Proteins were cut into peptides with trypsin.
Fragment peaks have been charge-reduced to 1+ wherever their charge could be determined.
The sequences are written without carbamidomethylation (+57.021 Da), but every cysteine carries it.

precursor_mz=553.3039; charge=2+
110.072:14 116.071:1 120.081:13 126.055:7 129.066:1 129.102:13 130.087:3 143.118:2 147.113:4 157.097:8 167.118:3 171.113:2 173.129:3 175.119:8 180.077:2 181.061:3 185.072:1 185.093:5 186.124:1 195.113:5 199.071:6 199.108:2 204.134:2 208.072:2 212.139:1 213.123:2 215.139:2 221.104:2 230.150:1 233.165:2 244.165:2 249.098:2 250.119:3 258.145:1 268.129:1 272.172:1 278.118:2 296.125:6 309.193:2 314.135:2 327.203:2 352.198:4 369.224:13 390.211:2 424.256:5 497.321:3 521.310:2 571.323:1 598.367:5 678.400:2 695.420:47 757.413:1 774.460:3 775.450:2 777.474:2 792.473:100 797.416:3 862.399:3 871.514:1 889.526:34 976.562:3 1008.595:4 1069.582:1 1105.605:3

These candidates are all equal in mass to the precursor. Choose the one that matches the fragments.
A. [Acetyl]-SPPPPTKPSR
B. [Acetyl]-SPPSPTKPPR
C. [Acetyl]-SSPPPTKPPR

Answer C: [Acetyl]-SSPPPTKPPR. Matched b and y ions: 2 for A, 7 for B and 10 for C.

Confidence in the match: almost certain
Marked peaks:
- internal SP-CO, 157.097
- internal PP-CO, 167.118
- internal PT-CO, 171.113
- y1, 175.119
- internal SP, 185.093
- internal PP, 195.113
- b2-H2O, 199.071
- internal PT, 199.108
- internal TK-H2O, 212.139
- internal TK, 230.150
- y2, 272.172
- b3-H2O, 296.125
- internal PTK-H2O, 309.193
- b3, 314.135
- internal PTK, 327.203
- y3-NH3, 352.198
- y3, 369.224
- internal PPTK, 424.256
- y4, 497.321
- internal PPPTK, 521.310
- y5, 598.367
- y6-NH3, 678.400
- y6, 695.420
- y7-H2O, 774.460
- y7-NH3, 775.450
- y7, 792.473
- y8-H2O, 871.514
- y8, 889.526
- y9, 976.562
- p, 1105.605